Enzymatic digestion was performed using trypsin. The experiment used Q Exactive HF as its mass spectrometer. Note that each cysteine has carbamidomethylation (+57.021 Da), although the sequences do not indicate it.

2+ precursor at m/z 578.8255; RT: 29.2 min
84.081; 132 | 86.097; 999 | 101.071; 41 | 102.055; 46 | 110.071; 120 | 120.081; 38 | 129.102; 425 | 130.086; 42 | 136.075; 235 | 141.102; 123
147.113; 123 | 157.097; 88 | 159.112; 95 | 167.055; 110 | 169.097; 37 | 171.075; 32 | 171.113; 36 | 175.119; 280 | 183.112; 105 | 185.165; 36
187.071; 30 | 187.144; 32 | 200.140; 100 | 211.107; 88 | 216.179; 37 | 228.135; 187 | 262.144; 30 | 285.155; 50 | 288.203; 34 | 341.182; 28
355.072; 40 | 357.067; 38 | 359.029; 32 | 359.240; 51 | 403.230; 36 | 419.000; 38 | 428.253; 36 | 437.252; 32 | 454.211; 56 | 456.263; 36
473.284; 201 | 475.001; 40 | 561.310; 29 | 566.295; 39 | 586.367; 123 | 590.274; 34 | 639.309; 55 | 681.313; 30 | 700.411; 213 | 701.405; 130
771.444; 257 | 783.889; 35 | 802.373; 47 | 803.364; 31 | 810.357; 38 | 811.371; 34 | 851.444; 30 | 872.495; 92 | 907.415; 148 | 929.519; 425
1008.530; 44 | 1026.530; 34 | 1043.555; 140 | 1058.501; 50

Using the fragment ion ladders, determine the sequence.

From precursor m/z 578.8255 and charge 2+, the neutral mass comes to 1155.636 Da.

y series, C-terminal residue first, counted from water plus a proton (19.018):
y1 175.119: +156.101 = R
y2 288.203: +113.084 = L/I
y3 359.240: +71.037 = A
y4 473.284: +114.044 = N
y5 586.367: +113.083 = L/I
y6 700.411: +114.044 = N
y7 771.444: +71.033 = A
y8 872.495: +101.051 = T
y9 929.519: +57.024 = G
y10 1043.555: +114.036 = N
Delta (MH+ - last y): 113.09 = L/I

b ladder, starting at 1.007 for a proton, read from the N-terminus:
b2 228.135: +227.128 = a gap (could be A + R, or L/I + N, or Q + V, in either order)
b3 285.155: +57.020 = G

It matches INGTANINAIR, which is 1155.636 Da by calculation. Note that the steps do not separate L from I.

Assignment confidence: near certain, 99%
Annotated peaks: {"86.097": "imm L/I", "175.119": "y1", "200.140": "a2", "211.107": "b2-NH3", "228.135": "b2", "285.155": "b3", "288.203": "y2", "359.240": "y3", "473.284": "y4", "586.367": "y5", "700.411": "y6", "771.444": "y7", "851.444": "b9-H2O", "872.495": "y8", "929.519": "y9", "1026.530": "y10-NH3", "1043.555": "y10"}